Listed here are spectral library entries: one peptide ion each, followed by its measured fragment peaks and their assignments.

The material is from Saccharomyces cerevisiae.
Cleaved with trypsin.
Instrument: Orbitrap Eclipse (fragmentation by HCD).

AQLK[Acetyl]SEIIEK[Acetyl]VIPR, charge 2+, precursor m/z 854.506
166.050   28,
175.120   74 (y1),
181.559   32,
181.570   86,
183.077   94 (b2-NH3),
200.104   361 (b2),
226.120   41,
242.151   31 (internal-QL),
256.203   31 (internal-LK[Acetyl]-CO),
258.146   36 (internal-K[Acetyl]S),
272.173   318 (y2),
284.198   145 (internal-LK[Acetyl]),
294.953   49,
313.188   136 (b3),
325.152   34,
330.215   63,
342.178   145,
353.220   23 (internal-LK[Acetyl]S-H2O),
369.178   25 (internal-K[Acetyl]SE-H2O),
371.231   41 (internal-LK[Acetyl]S),
385.257   156 (y3),
387.189   31 (internal-K[Acetyl]SE),
395.231   38,
412.257   23 (internal-QLK[Acetyl]),
413.216   73,
420.199   23,
427.184   30,
448.257   23,
482.262   39,
483.294   77 (b4),
484.230   35,
484.326   61 (y4),
500.274   47 (internal-LK[Acetyl]SE),
511.254   24,
533.764   40,
555.243   50,
654.310   46,
654.432   124 (y5),
681.359   37 (b6-H2O),
699.371   46 (b6),
725.349   25,
767.396   33,
783.474   236 (y6),
812.456   48 (b7),
815.419   37,
850.445   28,
851.446   34,
896.559   387 (y7),
910.481   22,
967.451   77,
968.469   26,
1009.644   278 (y8),
1066.519   52,
1089.565   35,
1120.679   23 (y9-H2O),
1138.686   271 (y9),
1140.560   27,
1194.634   33,
1195.635   49,
1207.707   42 (y10-H2O),
1225.719   999 (y10),
1309.679   26,
1395.825   344 (y11),
1508.912   231 (y12)
Est. probability: 90%